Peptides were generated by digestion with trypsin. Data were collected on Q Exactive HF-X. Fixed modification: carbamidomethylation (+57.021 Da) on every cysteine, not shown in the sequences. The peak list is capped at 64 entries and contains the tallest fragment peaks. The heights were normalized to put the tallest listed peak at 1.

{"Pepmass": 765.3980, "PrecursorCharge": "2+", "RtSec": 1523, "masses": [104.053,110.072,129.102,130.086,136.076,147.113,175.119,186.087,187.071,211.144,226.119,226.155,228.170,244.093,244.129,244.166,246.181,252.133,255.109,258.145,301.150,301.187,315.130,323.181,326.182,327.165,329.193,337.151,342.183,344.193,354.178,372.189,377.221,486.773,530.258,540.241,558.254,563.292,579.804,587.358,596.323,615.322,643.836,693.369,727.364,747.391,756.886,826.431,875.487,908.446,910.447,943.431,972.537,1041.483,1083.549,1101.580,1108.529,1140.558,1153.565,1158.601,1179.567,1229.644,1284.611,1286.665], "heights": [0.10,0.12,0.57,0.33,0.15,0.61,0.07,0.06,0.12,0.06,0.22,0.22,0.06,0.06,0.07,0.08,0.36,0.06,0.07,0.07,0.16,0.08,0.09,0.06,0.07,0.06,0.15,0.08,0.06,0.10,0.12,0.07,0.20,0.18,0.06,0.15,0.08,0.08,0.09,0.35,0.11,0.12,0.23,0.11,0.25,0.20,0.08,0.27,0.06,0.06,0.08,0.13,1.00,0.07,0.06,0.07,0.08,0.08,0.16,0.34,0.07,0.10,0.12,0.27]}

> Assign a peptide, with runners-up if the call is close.
1. GSVGAGEPKCPLMVK: confident

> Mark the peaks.
104.053 → M immonium
129.102 → y1-H2O
130.086 → y1-NH3
147.113 → y1
186.087 → int GAG
187.071 → int GE
211.144 → int PL
226.119 → b3-H2O
226.155 → int PK
228.170 → y2-H2O
244.129 → b3
246.181 → y2
301.150 → b4
315.130 → int GAGE
342.183 → int PLM
344.193 → a5
354.178 → b5-H2O
372.189 → b5
377.221 → y3
486.773 → y8^2
530.258 → a7
540.241 → b7-H2O
558.254 → b7
579.804 → y10^2
587.358 → y5
596.323 → int PKCPL
615.322 → y11^2
643.836 → y12^2
693.369 → y13^2
727.364 → int PKCPLM
747.391 → y6
756.886 → p-NH3^2
875.487 → y7
943.431 → b10
972.537 → y8
1101.580 → y9
1153.565 → b12
1158.601 → y10
1229.644 → y11
1284.611 → b13
1286.665 → y12